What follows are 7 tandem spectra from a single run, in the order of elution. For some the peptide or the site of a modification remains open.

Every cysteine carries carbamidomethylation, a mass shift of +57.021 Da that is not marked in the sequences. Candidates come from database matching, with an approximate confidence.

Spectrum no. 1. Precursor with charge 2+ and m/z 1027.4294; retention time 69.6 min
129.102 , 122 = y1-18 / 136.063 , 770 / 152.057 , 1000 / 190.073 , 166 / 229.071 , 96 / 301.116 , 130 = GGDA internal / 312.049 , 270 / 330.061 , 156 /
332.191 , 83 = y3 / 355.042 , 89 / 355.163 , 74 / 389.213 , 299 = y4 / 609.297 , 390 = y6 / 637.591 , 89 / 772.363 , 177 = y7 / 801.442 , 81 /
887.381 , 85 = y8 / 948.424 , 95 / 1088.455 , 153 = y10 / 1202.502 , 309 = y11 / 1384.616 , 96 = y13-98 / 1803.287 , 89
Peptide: IGGDAGTS[+79.9663]LNSNDYGYGGQK
Assignment confidence: 75%
Lower-ranked matches: IGGDAGT[+79.9663]SLNSNDYGYGGQK, 15%
Protein match: Far upstream element-binding protein 1 (FUBP1, Q96AE4) | Measured neutral mass: 2052.844 Da

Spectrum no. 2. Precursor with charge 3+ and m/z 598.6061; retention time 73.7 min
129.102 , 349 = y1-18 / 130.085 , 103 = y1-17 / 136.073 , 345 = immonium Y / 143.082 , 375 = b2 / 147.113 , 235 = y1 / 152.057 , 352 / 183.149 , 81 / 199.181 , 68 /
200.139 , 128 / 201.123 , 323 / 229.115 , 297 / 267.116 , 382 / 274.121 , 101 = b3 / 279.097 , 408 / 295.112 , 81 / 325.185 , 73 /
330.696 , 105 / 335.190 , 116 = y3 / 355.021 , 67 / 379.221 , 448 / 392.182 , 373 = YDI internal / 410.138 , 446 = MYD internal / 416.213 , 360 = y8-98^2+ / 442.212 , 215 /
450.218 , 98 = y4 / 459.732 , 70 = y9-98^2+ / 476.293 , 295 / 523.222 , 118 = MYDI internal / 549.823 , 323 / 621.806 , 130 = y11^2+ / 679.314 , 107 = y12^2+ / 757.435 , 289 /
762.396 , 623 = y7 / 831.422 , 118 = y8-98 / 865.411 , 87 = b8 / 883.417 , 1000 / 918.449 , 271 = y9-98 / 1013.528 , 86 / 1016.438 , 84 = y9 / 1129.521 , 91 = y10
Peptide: AAMYDIISS[+79.9663]PSKDSTK
Assignment confidence: 98%
PTMs: phosphorylation on S9 | Matched intensity: 48% | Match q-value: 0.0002 | Protein match: Nipped-B-like protein (NIPBL, Q6KC79) | Measured neutral mass: 1792.796 Da

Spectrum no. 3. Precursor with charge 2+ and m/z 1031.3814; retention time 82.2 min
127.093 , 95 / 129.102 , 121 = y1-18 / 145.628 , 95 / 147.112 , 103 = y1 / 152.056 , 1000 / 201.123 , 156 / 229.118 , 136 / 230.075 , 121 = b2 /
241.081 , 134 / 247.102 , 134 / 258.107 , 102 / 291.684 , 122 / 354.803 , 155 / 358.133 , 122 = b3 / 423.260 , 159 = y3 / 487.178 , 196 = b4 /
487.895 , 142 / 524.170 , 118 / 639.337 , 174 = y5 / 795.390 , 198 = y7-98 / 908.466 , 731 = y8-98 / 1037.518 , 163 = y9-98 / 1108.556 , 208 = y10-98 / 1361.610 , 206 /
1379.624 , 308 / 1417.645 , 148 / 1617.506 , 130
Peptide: DNQES[+79.9663]SDAELS[+79.9663]SSEYIK
Assignment confidence: 30%
Lower-ranked matches: DNQES[+79.9663]SDAELSS[+79.9663]SEYIK, 25%; DNQESS[+79.9663]DAELS[+79.9663]SSEYIK, 20%; DNQESS[+79.9663]DAELSS[+79.9663]SEYIK, 15%
Protein match: Chromosome alignment-maintaining phosphoprotein 1 (CHAMP1, Q96JM3) | Measured neutral mass: 2060.748 Da

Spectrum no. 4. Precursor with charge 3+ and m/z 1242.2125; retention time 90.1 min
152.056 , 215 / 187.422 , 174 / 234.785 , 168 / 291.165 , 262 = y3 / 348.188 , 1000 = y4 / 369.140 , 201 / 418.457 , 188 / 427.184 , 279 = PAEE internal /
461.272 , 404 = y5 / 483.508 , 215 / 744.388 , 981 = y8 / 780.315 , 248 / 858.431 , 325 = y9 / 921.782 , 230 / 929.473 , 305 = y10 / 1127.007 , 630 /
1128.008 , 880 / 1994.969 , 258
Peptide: IEEQELSENTSLPAEEANGSLS[+79.9663]EEEANGPELGSGK
Assignment confidence: 15%
Lower-ranked matches: IEEQELSENTSLPAEEANGS[+79.9663]LSEEEANGPELGSGK, 15%; IEEQELSENTS[+79.9663]LPAEEANGSLSEEEANGPELGSGK, 15%; IEEQELS[+79.9663]ENTSLPAEEANGSLSEEEANGPELGSGK, 10%
Measured neutral mass: 3723.616 Da

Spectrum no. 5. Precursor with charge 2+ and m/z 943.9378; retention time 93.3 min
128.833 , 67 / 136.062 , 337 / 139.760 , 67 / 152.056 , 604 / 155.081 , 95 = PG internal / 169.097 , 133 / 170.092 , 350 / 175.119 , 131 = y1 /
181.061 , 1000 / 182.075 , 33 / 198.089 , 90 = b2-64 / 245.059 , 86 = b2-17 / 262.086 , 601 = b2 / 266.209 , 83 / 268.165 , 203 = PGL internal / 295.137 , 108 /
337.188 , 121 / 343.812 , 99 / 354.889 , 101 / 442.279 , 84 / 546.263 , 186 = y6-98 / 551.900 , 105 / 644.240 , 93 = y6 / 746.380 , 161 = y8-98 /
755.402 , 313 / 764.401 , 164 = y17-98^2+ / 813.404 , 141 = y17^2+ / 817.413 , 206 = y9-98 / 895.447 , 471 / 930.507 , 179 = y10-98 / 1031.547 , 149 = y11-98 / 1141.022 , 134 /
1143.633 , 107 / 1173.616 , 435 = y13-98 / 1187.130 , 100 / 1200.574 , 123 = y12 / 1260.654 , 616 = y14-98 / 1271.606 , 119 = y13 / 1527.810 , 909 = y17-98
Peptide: NM[+15.9949]PGLSAATLASLGGTSS[+79.9663]R
Assignment confidence: 45%
Lower-ranked matches: NM[+15.9949]PGLSAATLASLGGTS[+79.9663]SR, 30%; NM[+15.9949]PGLSAATLASLGGT[+79.9663]SSR, 20%
Protein match: Leucine-rich repeat flightless-interacting protein 1 (LRRFIP1, Q32MZ4) | Measured neutral mass: 1885.861 Da

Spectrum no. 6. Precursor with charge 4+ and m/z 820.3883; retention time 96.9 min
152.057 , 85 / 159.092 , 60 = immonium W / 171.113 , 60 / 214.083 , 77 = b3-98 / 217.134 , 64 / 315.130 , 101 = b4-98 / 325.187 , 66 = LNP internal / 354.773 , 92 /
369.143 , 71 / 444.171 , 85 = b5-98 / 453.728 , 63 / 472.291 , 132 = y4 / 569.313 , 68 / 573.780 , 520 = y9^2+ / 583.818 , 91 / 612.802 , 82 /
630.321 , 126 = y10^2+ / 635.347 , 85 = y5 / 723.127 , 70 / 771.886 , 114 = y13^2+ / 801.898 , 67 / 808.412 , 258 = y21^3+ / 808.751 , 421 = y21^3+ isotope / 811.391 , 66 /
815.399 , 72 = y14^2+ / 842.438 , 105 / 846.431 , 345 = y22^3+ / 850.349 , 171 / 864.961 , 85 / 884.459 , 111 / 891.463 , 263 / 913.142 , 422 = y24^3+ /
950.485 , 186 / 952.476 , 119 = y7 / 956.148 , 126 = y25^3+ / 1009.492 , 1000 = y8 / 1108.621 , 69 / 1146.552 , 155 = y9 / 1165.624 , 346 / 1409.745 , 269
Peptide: SGS[+79.9663]TESLNPRPQTTISPADLHGMWYPTVR
Assignment confidence: 20%
Lower-ranked matches: S[+79.9663]GSTESLNPRPQTTISPADLHGMWYPTVR, 20%; SGSTES[+79.9663]LNPRPQTTISPADLHGMWYPTVR, 15%; SGSTESLNPRPQT[+79.9663]TISPADLHGMWYPTVR, 10%
Measured neutral mass: 3277.524 Da

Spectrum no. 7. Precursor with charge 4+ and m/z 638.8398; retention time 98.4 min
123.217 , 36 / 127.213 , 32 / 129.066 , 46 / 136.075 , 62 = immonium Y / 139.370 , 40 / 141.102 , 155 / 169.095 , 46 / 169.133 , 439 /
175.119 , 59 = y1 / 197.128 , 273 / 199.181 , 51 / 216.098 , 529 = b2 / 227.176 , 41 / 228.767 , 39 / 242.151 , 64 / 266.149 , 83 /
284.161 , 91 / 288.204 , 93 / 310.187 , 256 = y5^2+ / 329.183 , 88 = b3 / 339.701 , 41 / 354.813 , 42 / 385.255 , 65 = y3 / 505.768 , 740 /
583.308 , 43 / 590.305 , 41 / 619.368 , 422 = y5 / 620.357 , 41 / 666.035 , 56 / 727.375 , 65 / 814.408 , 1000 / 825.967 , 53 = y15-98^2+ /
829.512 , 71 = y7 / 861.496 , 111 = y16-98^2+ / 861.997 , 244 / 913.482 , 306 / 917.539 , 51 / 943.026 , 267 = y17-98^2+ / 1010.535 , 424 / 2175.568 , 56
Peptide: TNILQYASTRPPTLS[+79.9663]PIPHIPR
Assignment confidence: 70%
Lower-ranked matches: TNILQYASTRPPT[+79.9663]LSPIPHIPR, 10%; TNILQYAS[+79.9663]TRPPTLSPIPHIPR, 5%
Protein match: Retinoblastoma-associated protein (RB1, P06400) | Measured neutral mass: 2551.330 Da

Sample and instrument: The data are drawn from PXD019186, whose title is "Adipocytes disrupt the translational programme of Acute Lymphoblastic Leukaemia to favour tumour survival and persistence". Source species: Homo sapiens. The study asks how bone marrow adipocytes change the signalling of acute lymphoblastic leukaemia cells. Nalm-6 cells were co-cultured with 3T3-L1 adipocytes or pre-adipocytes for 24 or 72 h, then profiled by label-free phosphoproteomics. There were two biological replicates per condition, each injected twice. Sample details: strain: Nalm-6; material: leukaemia cells isolated from co-culture; health: acute lymphoblastic leukaemia; medium: RPMI 1640 with 10% FBS; extract: phosphopeptides (TiO2 enrichment). Protein cleavage by trypsin. The measurements were made on Q Exactive.